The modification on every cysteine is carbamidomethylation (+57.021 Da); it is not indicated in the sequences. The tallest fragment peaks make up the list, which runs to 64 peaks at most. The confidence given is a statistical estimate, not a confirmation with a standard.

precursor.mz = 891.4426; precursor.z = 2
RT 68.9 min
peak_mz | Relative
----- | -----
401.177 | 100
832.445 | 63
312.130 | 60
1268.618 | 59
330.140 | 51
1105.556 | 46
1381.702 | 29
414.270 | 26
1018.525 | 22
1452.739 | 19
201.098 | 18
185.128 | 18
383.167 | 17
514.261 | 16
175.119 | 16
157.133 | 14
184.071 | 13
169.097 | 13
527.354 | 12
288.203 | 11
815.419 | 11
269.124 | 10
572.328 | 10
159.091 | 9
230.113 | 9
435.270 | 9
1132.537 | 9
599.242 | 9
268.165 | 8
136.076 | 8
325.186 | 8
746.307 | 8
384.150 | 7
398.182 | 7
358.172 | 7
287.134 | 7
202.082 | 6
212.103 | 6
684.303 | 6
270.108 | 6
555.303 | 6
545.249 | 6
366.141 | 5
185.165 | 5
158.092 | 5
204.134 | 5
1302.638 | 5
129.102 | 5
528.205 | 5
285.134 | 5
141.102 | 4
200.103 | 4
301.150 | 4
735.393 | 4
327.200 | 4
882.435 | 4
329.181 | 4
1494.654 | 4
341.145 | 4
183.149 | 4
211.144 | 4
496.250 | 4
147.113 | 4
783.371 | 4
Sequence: (+43.01)-GTQALYSWPYHFLR
ID confidence: secure
Mods: carbamylation on the N-terminus | Molecular formula: C85H116N22O21 | Mass error: +1.2 ppm | Share of listed intensity explained: 76% | Cleavages seen: 12 of 13 | Precursor neutral mass: 1780.871 Da
Peak annotations: 136.076 = immonium Y, 157.133 = int AL-CO, 158.092 = y1-NH3, 159.091 = immonium W, 175.119 = y1, 184.071 = b2-H2O, 185.128 = int AL, 200.103 = int QA, 202.082 = b2, 212.103 = int TQ-H2O, 230.113 = int TQ, 285.134 = int HF, 288.203 = y2, 301.150 = int TQA, 312.130 = b3-H2O, 330.140 = b3, 383.167 = b4-H2O, 384.150 = b4-NH3, 398.182 = int PYH, 401.177 = b4, 435.270 = y3, 496.250 = b5-H2O, 514.261 = b5, 545.249 = int PYHF, 555.303 = y4-NH3, 572.328 = y4, 735.393 = y5, 815.419 = y6-NH3, 832.445 = y6, 882.435 = p-H2O^2, 1018.525 = y7, 1105.556 = y8, 1268.618 = y9, 1381.702 = y10, 1452.739 = y11

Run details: Organism(s): Homo sapiens. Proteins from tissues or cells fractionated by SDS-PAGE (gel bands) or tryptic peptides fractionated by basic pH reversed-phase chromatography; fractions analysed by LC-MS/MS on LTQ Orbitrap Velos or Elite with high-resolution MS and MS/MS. Conditions of this sample: clinical group: histologically normal; time: adult; material: monocytes; extract: basic reversed-phase peptide fractionation; method: basic reversed-phase fractionation, LTQ Orbitrap Elite; fraction: 06. Protein digestion was performed with trypsin. Method used for fragmentation: HCD.